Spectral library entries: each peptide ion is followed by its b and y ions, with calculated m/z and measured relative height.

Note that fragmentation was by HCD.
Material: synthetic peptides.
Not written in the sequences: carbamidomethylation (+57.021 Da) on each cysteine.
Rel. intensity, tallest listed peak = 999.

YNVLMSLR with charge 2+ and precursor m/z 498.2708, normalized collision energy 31
BEGIN PEAKS
pico 175.12 intens. 100 (y1)
pico 278.11 intens. 949 (b2)
pico 288.20 intens. 30 (y2)
pico 310.18 intens. 10 (y5^2+)
pico 375.24 intens. 190 (y3)
pico 377.18 intens. 180 (b3)
pico 490.27 intens. 20 (b4)
pico 506.28 intens. 769 (y4)
pico 619.36 intens. 999 (y5)
pico 718.43 intens. 749 (y6)
pico 832.47 intens. 300 (y7)
END PEAKS

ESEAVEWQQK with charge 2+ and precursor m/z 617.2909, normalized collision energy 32
BEGIN PEAKS
pico 147.11 intens. 110 (y1)
pico 217.08 intens. 160 (b2)
pico 275.17 intens. 200 (y2)
pico 346.12 intens. 120 (b3)
pico 403.23 intens. 130 (y3)
pico 409.21 intens. 20 (y6^2+)
pico 417.16 intens. 110 (b4)
pico 516.23 intens. 40 (b5)
pico 589.31 intens. 519 (y4)
pico 718.35 intens. 999 (y5)
pico 817.42 intens. 559 (y6)
pico 888.46 intens. 370 (y7)
pico 1017.50 intens. 130 (y8)
pico 1104.53 intens. 30 (y9)
END PEAKS

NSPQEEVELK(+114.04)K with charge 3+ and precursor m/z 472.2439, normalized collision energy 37
BEGIN PEAKS
pico 147.11 intens. 260 (y1)
pico 202.08 intens. 350 (b2)
pico 299.14 intens. 110 (b3)
pico 389.25 intens. 999 (y2)
pico 427.19 intens. 60 (b4)
pico 502.33 intens. 609 (y3)
pico 556.24 intens. 90 (b5)
pico 607.32 intens. 50 (y9^2+)
pico 631.38 intens. 559 (y4)
pico 685.28 intens. 60 (b6)
pico 730.45 intens. 290 (y5)
pico 859.49 intens. 130 (y6)
pico 988.53 intens. 200 (y7)
pico 1116.59 intens. 50 (y8)
END PEAKS

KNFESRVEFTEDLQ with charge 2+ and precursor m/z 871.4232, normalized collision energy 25
BEGIN PEAKS
pico 147.08 intens. 307 (y1)
pico 260.16 intens. 154 (y2)
pico 684.33 intens. 77 (b11^2+)
pico 741.85 intens. 845 (b12^2+)
pico 798.39 intens. 999 (b13^2+)
pico 990.50 intens. 77 (b8)
END PEAKS

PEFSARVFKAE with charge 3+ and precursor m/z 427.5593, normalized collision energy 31
BEGIN PEAKS
pico 148.06 intens. 699 (y1)
pico 219.10 intens. 599 (y2)
pico 227.10 intens. 549 (b2)
pico 344.67 intens. 70 (b6^2+)
pico 347.19 intens. 170 (y3)
pico 374.17 intens. 40 (b3)
pico 394.21 intens. 60 (b7^2+)
pico 410.74 intens. 30 (y7^2+)
pico 454.25 intens. 559 (y8^2+)
pico 461.20 intens. 20 (b4)
pico 467.74 intens. 80 (b8^2+)
pico 494.26 intens. 70 (y4)
pico 527.79 intens. 999 (y9^2+)
pico 531.79 intens. 60 (b9^2+)
pico 567.31 intens. 120 (b10^2+)
pico 592.31 intens. 799 (y10^2+)
pico 688.34 intens. 10 (b6)
pico 749.43 intens. 20 (y6)
pico 787.41 intens. 20 (b7)
pico 907.50 intens. 270 (y8)
pico 934.48 intens. 30 (b8)
pico 1054.57 intens. 30 (y9)
END PEAKS

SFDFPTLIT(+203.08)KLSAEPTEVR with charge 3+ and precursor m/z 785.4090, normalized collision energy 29
BEGIN PEAKS
pico 175.12 intens. 70 (y1)
pico 235.11 intens. 420 (b2)
pico 274.19 intens. 110 (y2)
pico 301.17 intens. 30 (y5^2+)
pico 350.13 intens. 999 (b3)
pico 497.20 intens. 90 (b4)
pico 565.31 intens. 20 (y10^2+)
pico 601.33 intens. 320 (y5)
pico 730.37 intens. 110 (y6)
pico 801.41 intens. 140 (y7)
pico 808.39 intens. 40 (b7)
pico 888.44 intens. 320 (y8)
pico 921.47 intens. 60 (b8)
pico 929.51 intens. 230 (y15^2+)
pico 1001.53 intens. 230 (y9)
pico 1003.05 intens. 40 (y16^2+)
pico 1060.56 intens. 70 (y17^2+)
pico 1129.62 intens. 70 (y10)
END PEAKS

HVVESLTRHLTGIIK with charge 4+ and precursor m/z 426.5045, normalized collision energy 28
BEGIN PEAKS
pico 147.11 intens. 440 (y1)
pico 187.14 intens. 50 (y3^2+)
pico 233.13 intens. 10 (b4^2+)
pico 237.13 intens. 689 (b2)
pico 260.20 intens. 370 (y2)
pico 266.18 intens. 50 (y5^2+)
pico 322.72 intens. 40 (y6^2+)
pico 336.20 intens. 360 (b3)
pico 346.89 intens. 10 (y9^3+)
pico 353.86 intens. 170 (b9^3+)
pico 373.28 intens. 60 (y3)
pico 384.58 intens. 50 (y10^3+)
pico 391.56 intens. 70 (b10^3+)
pico 413.59 intens. 110 (y11^3+)
pico 425.24 intens. 150 (b11^3+)
pico 430.30 intens. 480 (y4)
pico 444.25 intens. 240 (b12^3+)
pico 461.76 intens. 310 (b8^2+)
pico 465.25 intens. 290 (b4)
pico 469.30 intens. 60 (y8^2+)
pico 481.94 intens. 40 (b13^3+)
pico 489.63 intens. 60 (y13^3+)
pico 519.64 intens. 40 (b14^3+)
pico 519.82 intens. 649 (y9^2+)
pico 522.65 intens. 40 (y14^3+)
pico 530.29 intens. 999 (b9^2+)
pico 531.35 intens. 450 (y5)
pico 552.28 intens. 320 (b5)
pico 576.37 intens. 200 (y10^2+)
pico 586.83 intens. 110 (b10^2+)
pico 619.88 intens. 340 (y11^2+)
pico 637.35 intens. 40 (b11^2+)
pico 644.43 intens. 50 (y6)
pico 665.36 intens. 30 (b6)
pico 665.86 intens. 649 (b12^2+)
pico 684.40 intens. 280 (y12^2+)
pico 722.41 intens. 170 (b13^2+)
pico 733.94 intens. 70 (y13^2+)
pico 781.49 intens. 30 (y7)
pico 922.51 intens. 140 (b8)
pico 1059.57 intens. 20 (b9)
END PEAKS

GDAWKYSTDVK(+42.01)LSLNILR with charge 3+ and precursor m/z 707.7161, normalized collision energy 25
BEGIN PEAKS
pico 175.12 intens. 110 (y1)
pico 244.09 intens. 20 (b3)
pico 288.20 intens. 100 (y2)
pico 401.29 intens. 50 (y3)
pico 414.77 intens. 60 (y7^2+)
pico 430.17 intens. 70 (b4)
pico 499.82 intens. 200 (y8^2+)
pico 512.72 intens. 50 (b9^2+)
pico 515.33 intens. 240 (y4)
pico 549.36 intens. 70 (y9^2+)
pico 558.27 intens. 10 (b5)
pico 562.26 intens. 20 (b10^2+)
pico 628.41 intens. 220 (y5)
pico 647.31 intens. 260 (b11^2+)
pico 703.85 intens. 100 (b12^2+)
pico 715.45 intens. 999 (y6)
pico 721.33 intens. 40 (b6)
pico 747.37 intens. 40 (b13^2+)
pico 828.53 intens. 809 (y7)
pico 846.49 intens. 80 (y14^2+)
pico 917.47 intens. 60 (b16^2+)
pico 939.53 intens. 50 (y15^2+)
pico 998.64 intens. 230 (y8)
pico 1024.44 intens. 230 (b9)
pico 1123.51 intens. 220 (b10)
pico 1293.61 intens. 150 (b11)
END PEAKS

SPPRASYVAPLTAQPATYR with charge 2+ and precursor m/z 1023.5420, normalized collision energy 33
BEGIN PEAKS
pico 175.12 intens. 699 (y1)
pico 185.09 intens. 225 (b2)
pico 338.18 intens. 175 (y2)
pico 438.25 intens. 450 (b4)
pico 439.23 intens. 75 (y3)
pico 509.28 intens. 75 (b5)
pico 513.77 intens. 50 (b10^2+)
pico 596.32 intens. 100 (b6)
pico 607.32 intens. 500 (y5)
pico 620.84 intens. 75 (b12^2+)
pico 735.38 intens. 175 (y6)
pico 759.38 intens. 175 (b7)
pico 806.42 intens. 150 (y7)
pico 858.45 intens. 350 (b8)
pico 907.46 intens. 75 (y8)
pico 929.48 intens. 874 (b9)
pico 931.50 intens. 475 (y17^2+)
pico 980.03 intens. 425 (y18^2+)
pico 1117.60 intens. 999 (y10)
pico 1139.62 intens. 200 (b11)
pico 1188.64 intens. 774 (y11)
pico 1240.67 intens. 100 (b12)
pico 1287.71 intens. 350 (y12)
pico 1311.71 intens. 275 (b13)
pico 1439.76 intens. 649 (b14)
pico 1450.77 intens. 175 (y13)
pico 1537.80 intens. 200 (y14)
pico 1608.84 intens. 300 (y15)
END PEAKS

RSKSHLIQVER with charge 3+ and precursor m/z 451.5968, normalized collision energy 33
BEGIN PEAKS
pico 175.12 intens. 410 (y1)
pico 298.67 intens. 500 (b5^2+)
pico 304.16 intens. 60 (y2)
pico 355.21 intens. 569 (b6^2+)
pico 372.24 intens. 50 (b3)
pico 403.23 intens. 230 (y3)
pico 411.75 intens. 100 (b7^2+)
pico 447.76 intens. 40 (y7^2+)
pico 475.78 intens. 70 (b8^2+)
pico 531.29 intens. 709 (y4)
pico 596.33 intens. 280 (b5)
pico 644.37 intens. 999 (y5)
pico 709.41 intens. 100 (b6)
pico 757.46 intens. 370 (y6)
END PEAKS

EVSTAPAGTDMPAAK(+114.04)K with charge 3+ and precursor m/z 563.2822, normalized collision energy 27
BEGIN PEAKS
pico 147.11 intens. 60 (y1)
pico 229.12 intens. 90 (b2)
pico 314.69 intens. 340 (y5^2+)
pico 316.15 intens. 10 (b3)
pico 380.21 intens. 40 (y6^2+)
pico 389.25 intens. 40 (y2)
pico 460.29 intens. 70 (y3)
pico 488.24 intens. 50 (b5)
pico 516.76 intens. 10 (y9^2+)
pico 531.32 intens. 70 (y4)
pico 552.28 intens. 20 (y10^2+)
pico 600.81 intens. 999 (y11^2+)
pico 628.38 intens. 739 (y5)
pico 636.32 intens. 240 (y12^2+)
pico 656.33 intens. 30 (b7)
pico 686.85 intens. 30 (y13^2+)
pico 713.35 intens. 60 (b8)
pico 730.36 intens. 120 (y14^2+)
pico 759.42 intens. 100 (y6)
pico 874.45 intens. 100 (y7)
pico 929.42 intens. 80 (b10)
pico 975.49 intens. 20 (y8)
pico 1032.51 intens. 90 (y9)
pico 1060.46 intens. 20 (b11)
pico 1103.55 intens. 30 (y10)
pico 1200.60 intens. 40 (y11)
END PEAKS

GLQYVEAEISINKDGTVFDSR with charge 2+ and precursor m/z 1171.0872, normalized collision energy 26
BEGIN PEAKS
pico 262.15 intens. 819 (y2)
pico 299.17 intens. 300 (b3)
pico 462.23 intens. 210 (b4)
pico 524.25 intens. 100 (y4)
pico 561.30 intens. 190 (b5)
pico 690.35 intens. 170 (b6)
pico 781.38 intens. 529 (y7)
pico 890.43 intens. 390 (b8)
pico 896.41 intens. 210 (y8)
pico 940.47 intens. 290 (y17^2+)
pico 1003.51 intens. 210 (b9)
pico 1022.01 intens. 240 (y18^2+)
pico 1024.51 intens. 120 (y9)
pico 1086.03 intens. 330 (y19^2+)
pico 1138.55 intens. 999 (y10)
pico 1142.58 intens. 180 (y20^2+)
pico 1251.63 intens. 200 (y11)
pico 1338.66 intens. 709 (y12)
pico 1451.75 intens. 360 (y13)
pico 1560.79 intens. 330 (b14)
pico 1580.79 intens. 310 (y14)
pico 1651.83 intens. 330 (y15)
pico 1780.87 intens. 340 (y16)
pico 1817.93 intens. 110 (b17)
END PEAKS